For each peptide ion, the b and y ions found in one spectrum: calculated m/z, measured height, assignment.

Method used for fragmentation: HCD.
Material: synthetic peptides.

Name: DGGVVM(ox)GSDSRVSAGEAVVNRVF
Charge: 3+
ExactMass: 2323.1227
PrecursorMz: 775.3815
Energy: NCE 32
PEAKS
875.448: 100.0 "y17++"
948.965: 86.0 "y18++"
230.077: 67.0 "b3+"
998.499: 56.0 "y19++"
329.146: 51.0 "b4+"
745.907: 51.0 "y14++"
634.367: 24.0 "y5+"
804.473: 17.0 "y7+"
166.086: 15.0 "y1+"
733.436: 13.0 "y6+"
428.214: 12.0 "b5+"
990.537: 12.0 "y9+"
846.937: 11.0 "y16++"
535.299: 9.0 "y4+"
803.421: 9.0 "y15++"
173.056: 8.0 "b2+"
575.249: 5.0 "b6+"
632.271: 5.0 "b7+"
1061.574: 5.0 "y10+"
1148.606: 5.0 "y11+"
933.515: 4.0 "y8+"
702.391: 3.0 "y13++"
265.155: 2.0 "y2+"
421.256: 2.0 "y3+"
1048.034: 2.0 "y20++"
1263.563: 2.0 "b13+"
719.303: 1.0 "b8+"
$$$$

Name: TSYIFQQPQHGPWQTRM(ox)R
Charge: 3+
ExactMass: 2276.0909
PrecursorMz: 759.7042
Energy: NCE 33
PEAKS
906.939: 100.0 "y14++"
705.346: 87.9 "y11++"
352.150: 42.4 "b3+"
833.405: 37.9 "y13++"
963.481: 30.3 "y15++"
769.376: 27.3 "y12++"
189.087: 21.2 "b2+"
1045.013: 18.2 "y16++"
465.234: 12.1 "b4+"
524.261: 10.6 "y8++"
175.119: 9.1 "y1+"
592.791: 6.1 "y9++"
656.820: 3.0 "y10++"
990.494: 3.0 "y7+"
354.185: 1.5 "y5++"
495.751: 1.5 "y7++"
612.303: 1.5 "b5+"
$$$$

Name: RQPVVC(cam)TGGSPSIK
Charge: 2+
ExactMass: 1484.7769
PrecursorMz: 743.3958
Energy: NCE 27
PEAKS
1042.510: 100.0 "b10+"
444.282: 75.0 "y4+"
1339.679: 43.0 "b13+"
147.113: 40.0 "y1+"
1226.595: 35.0 "b12+"
580.357: 30.0 "b5+"
285.167: 27.0 "b2+"
260.197: 26.0 "y2+"
1201.625: 19.0 "y12+"
481.288: 17.0 "b4+"
521.759: 17.0 "b10++"
906.435: 17.0 "y9+"
613.801: 16.0 "b12++"
740.387: 15.0 "b6+"
955.478: 14.0 "b9+"
1329.683: 14.0 "y13+"
841.435: 12.0 "b7+"
746.404: 11.0 "y8+"
531.314: 9.0 "y5+"
645.357: 8.0 "y7+"
898.456: 8.0 "b8+"
1005.503: 8.0 "y10+"
570.285: 7.0 "b11++"
478.243: 6.0 "b9++"
670.343: 6.0 "b13++"
588.335: 5.0 "y6+"
347.229: 4.0 "y3+"
601.316: 4.0 "y12++"
665.345: 3.0 "y13++"
$$$$

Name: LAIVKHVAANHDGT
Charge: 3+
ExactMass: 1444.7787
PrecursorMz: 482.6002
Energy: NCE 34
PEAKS
185.128: 100.0 "b2+"
461.212: 36.0 "y9++"
685.290: 33.0 "y7+"
429.173: 24.0 "y4+"
921.417: 22.0 "y9+"
574.794: 21.0 "y11++"
666.855: 21.0 "y13++"
525.260: 20.0 "y10++"
631.336: 18.0 "y12++"
784.358: 18.0 "y8+"
614.253: 13.0 "y6+"
298.213: 11.0 "b3+"
543.216: 9.0 "y5+"
120.066: 8.0 "y1+"
1049.512: 6.0 "y10+"
177.087: 4.0 "y2+"
331.721: 2.0 "b6++"
397.281: 2.0 "b4+"
662.435: 2.0 "b6+"
1148.581: 2.0 "y11+"
$$$$

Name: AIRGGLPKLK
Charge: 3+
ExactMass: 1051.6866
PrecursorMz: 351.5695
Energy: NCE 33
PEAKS
455.272: 100.0 "b5+"
260.197: 40.0 "y2+"
485.345: 37.0 "y4+"
568.357: 29.0 "b6+"
147.113: 22.0 "y1+"
243.176: 22.0 "y4++"
388.292: 22.0 "y3+"
341.230: 8.0 "b3+"
491.332: 5.0 "y9++"
398.251: 4.0 "b4+"
185.128: 3.0 "b2+"
434.790: 2.0 "y8++"
228.140: 1.0 "b5++"
453.798: 1.0 "b9++"
793.504: 1.0 "b8+"
$$$$

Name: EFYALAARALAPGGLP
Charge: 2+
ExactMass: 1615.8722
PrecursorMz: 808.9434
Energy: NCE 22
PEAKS
1177.636: 100.0 "b11+"
440.250: 88.0 "y5+"
1106.599: 48.0 "b10+"
511.287: 36.0 "y6+"
694.870: 24.0 "b14++"
751.412: 22.0 "b15++"
116.071: 17.0 "y1+"
1501.816: 11.0 "b15+"
1388.732: 8.0 "b14+"
589.322: 7.0 "b11++"
922.547: 5.0 "y10+"
993.584: 5.0 "y11+"
229.155: 4.0 "y2+"
624.303: 4.0 "b5+"
277.118: 2.0 "b2+"
511.219: 2.0 "b4+"
666.359: 2.0 "b13++"
851.510: 2.0 "y9+"
553.803: 1.0 "b10++"
637.848: 1.0 "b12++"
766.377: 1.0 "b7+"
$$$$

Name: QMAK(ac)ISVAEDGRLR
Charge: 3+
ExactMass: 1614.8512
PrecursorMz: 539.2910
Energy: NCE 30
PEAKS
558.312: 100.0 "y10++"
501.770: 92.0 "y9++"
678.883: 70.0 "y12++"
643.365: 33.0 "y11++"
251.166: 17.0 "y4++"
331.143: 13.0 "b3+"
744.404: 10.0 "y13++"
408.720: 9.0 "y7++"
458.254: 7.0 "y8++"
501.326: 6.0 "y4+"
175.119: 5.0 "y1+"
308.680: 4.0 "y5++"
260.106: 3.0 "b2+"
373.201: 3.0 "y6++"
745.395: 3.0 "y6+"
800.433: 2.0 "b7+"
$$$$